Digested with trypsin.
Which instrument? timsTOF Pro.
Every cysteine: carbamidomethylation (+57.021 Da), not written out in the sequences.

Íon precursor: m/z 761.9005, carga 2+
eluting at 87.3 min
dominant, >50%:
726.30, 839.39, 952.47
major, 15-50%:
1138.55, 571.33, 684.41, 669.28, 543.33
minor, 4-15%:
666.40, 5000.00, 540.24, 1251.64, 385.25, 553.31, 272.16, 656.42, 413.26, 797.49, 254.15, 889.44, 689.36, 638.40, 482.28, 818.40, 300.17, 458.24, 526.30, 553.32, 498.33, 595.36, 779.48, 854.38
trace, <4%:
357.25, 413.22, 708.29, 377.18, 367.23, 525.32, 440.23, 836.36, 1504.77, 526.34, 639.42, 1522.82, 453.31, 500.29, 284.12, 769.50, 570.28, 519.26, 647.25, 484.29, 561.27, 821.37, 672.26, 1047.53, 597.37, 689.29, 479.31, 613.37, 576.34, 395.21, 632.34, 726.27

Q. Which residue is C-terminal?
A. Arginine, i.e. R.

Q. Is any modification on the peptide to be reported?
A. No.

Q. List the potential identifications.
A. ASILWLIGEYSDR
ID confidence: confident

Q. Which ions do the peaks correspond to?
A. 254.15: b3-H2O; 272.16: b3; 300.17: internal LW; 357.25: a4; 377.18: y3; 385.25: b4; 413.26: internal ILW; 500.29: internal SILW; 526.34: internal ILWL; 540.24: y4; 543.33: a5; 553.31: b5-H2O; 561.27: y9-NH3^2+; 571.33: b5; 656.42: a6; 666.40: b6-H2O; 669.28: y5; 684.41: b6; 708.29: y6-H2O; 726.30: y6; 769.50: a7; 779.48: b7-H2O; 797.49: b7; 821.37: y7-H2O; 839.39: y7; 952.47: y8; 1138.55: y9; 1251.64: y10

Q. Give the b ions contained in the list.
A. b3, b4, b5, b6 and b7.

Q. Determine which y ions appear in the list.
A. y3, y4, y5, y6, y7, y8, y9 and y10.